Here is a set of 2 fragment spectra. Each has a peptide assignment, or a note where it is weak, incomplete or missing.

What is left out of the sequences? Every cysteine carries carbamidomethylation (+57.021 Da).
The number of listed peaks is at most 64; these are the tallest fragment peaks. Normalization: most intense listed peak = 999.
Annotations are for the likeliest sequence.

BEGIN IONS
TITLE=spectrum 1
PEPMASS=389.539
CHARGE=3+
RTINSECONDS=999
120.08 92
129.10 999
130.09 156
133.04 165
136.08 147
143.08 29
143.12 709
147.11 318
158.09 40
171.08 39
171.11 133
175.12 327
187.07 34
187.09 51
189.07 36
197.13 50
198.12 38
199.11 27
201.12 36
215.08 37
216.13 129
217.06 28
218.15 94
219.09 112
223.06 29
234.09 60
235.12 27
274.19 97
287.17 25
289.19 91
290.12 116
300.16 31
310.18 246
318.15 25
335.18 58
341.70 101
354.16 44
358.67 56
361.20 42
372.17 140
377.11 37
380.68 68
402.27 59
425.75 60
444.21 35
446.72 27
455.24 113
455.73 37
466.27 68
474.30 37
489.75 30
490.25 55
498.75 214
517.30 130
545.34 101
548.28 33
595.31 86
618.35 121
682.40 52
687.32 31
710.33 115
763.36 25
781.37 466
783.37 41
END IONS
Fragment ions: 129.10 y1-H2O | 130.09 y1-NH3 | 136.08 Y immonium | 143.12 a2 | 147.11 y1 | 171.11 b2 | 187.07 int. AD | 198.12 int. SK-H2O | 216.13 int. SK | 287.17 int. SKA | 310.18 y2 | 444.21 int. KADE | 446.72 y8-NH3++ | 455.24 y8++ | 466.27 y4 | 489.75 y9-H2O++ | 498.75 y9++ | 595.31 y5 | 710.33 y6 | 763.36 y7-H2O | 781.37 y7
Candidate: AVSKADEGVYK (moderate, 75%) or something else (very weak, 25%)

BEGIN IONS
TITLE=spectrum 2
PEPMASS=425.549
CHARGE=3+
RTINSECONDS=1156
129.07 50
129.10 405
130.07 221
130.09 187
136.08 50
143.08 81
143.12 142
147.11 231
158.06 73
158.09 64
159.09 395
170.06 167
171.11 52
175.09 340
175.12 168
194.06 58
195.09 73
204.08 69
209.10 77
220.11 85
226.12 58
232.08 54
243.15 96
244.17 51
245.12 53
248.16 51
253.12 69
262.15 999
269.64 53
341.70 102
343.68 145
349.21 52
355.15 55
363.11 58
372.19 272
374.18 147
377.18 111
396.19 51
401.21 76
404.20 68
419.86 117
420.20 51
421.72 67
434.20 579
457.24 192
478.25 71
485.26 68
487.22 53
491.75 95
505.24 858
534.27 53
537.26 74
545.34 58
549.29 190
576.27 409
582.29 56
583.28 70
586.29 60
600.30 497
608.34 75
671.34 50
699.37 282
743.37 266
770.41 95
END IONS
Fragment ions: 129.07 int. AG | 143.08 int. AA | 143.12 int. VA-CO | 158.09 y1-NH3 | 171.11 int. VA | 175.12 y1 | 226.12 b2-NH3 | 243.15 b2 | 245.12 y2-NH3 | 253.12 y5++ | 262.15 y2 | 372.19 b3 | 377.18 y3 | 434.20 y4 | 485.26 b4 | 487.22 y5-H2O | 505.24 y5 | 576.27 y6 | 582.29 b5-H2O | 583.28 b5-NH3 | 600.30 b5 | 699.37 b6 | 770.41 b7
Candidate: NKEIDVAAGDSR (moderate, 75%) or something else (very weak, 25%)

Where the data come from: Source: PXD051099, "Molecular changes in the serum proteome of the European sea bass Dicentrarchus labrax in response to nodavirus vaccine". Biological source: Dicentrarchus labrax. Conditions of this sample: material: blood serum. The digest was prepared with trypsin. Data were collected on Orbitrap Exploris 480.